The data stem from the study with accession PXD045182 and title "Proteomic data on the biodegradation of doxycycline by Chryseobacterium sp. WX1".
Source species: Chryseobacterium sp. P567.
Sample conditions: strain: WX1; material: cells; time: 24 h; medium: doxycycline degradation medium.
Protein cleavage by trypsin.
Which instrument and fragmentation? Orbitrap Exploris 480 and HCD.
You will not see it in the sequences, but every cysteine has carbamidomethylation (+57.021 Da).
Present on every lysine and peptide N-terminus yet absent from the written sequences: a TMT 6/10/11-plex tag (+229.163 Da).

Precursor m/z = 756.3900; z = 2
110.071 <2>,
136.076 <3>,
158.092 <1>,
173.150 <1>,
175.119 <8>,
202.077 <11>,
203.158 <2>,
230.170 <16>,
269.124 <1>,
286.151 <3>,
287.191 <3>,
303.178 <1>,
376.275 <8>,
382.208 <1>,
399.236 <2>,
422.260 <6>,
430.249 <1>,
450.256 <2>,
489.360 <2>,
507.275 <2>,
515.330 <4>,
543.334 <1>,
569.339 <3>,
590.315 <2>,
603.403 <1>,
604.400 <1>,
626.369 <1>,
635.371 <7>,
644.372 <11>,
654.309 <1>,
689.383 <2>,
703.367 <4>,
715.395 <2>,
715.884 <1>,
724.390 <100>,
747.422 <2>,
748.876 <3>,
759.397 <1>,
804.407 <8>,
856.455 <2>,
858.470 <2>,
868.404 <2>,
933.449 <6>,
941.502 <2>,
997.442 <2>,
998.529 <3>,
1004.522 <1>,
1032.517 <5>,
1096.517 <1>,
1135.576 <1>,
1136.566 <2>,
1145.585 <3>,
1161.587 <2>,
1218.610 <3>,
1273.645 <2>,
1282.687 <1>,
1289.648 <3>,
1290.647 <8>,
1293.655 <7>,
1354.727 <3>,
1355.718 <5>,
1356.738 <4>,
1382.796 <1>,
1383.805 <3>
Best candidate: GYGM(ox)VDEVLQR [very strong]
Modified residues: oxidation on M4
Matched intensity: 66%
Bonds covered: 10 of 10
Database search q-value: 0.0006
Measured neutral mass: 1510.765 Da
Marked peaks: Y immonium = 136.076; y_1-NH3 = 158.092; y_1 = 175.119; intact tag = 230.170; y_2-NH3 = 286.151; b_1 = 287.191; y_2 = 303.178; y_3-NH3 = 399.236; a_2 = 422.260; b_2 = 450.256; b_3 = 507.275; y_4 = 515.330; b_4-CH4SO = 590.315; y_5 = 644.372; b_4 = 654.309; b_5-CH4SO = 689.383; prec-CH4SO^2+ = 724.390; y_6 = 759.397; b_6-CH4SO = 804.407; y_7 = 858.470; b_6 = 868.404; b_7-CH4SO = 933.449; y_8-CH4SO = 941.502; b_7 = 997.442; y_9-CH4SO = 998.529; b_8-CH4SO = 1032.517; b_8 = 1096.517; y_10-CH4SO = 1161.587